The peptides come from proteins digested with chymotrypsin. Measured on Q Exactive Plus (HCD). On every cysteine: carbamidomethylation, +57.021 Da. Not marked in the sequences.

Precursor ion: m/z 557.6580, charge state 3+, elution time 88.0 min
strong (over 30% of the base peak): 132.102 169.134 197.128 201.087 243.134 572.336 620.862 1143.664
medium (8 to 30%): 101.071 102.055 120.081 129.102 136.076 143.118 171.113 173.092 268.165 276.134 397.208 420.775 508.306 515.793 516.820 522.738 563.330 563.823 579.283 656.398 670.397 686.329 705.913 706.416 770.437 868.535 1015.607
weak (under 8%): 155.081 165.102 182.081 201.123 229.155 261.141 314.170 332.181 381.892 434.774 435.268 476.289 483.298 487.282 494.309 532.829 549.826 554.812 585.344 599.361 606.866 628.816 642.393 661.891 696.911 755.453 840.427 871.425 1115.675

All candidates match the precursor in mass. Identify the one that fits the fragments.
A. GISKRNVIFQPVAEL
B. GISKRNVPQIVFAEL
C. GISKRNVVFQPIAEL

Selected: A, GISKRNVIFQPVAEL. Ion types: b and y; matched: 15 for A, 8 for B and 8 for C.

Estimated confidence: near certain
Peak labels:
y(1): 132.102
y(2): 261.141
y(3): 332.181
b(2): 171.113
b(7): 755.453
b(8): 868.535
b(8)++: 434.774
b(9): 1015.607
b(9)++: 508.306
b(10): 1143.664
b(10)++: 572.336
b(11)++: 620.862
b(12)++: 670.397
b(13)++: 705.913
b(14)++: 770.437
y(2)-H2O: 243.134
y(3)-H2O: 314.170
b(10)-H2O++: 563.330
b(10)-NH3++: 563.823
b(13)-H2O++: 696.911
a(2): 143.118
a(10): 1115.675
internal PV-CO: 169.134
internal AE-CO: 173.092
internal PV: 197.128
internal AE: 201.087
internal IS: 201.123
internal PVA: 268.165
internal FQ: 276.134
internal PVAE: 397.208
immonium Q: 101.071
immonium E: 102.055
immonium F: 120.081
b(13)++ iso1: 706.416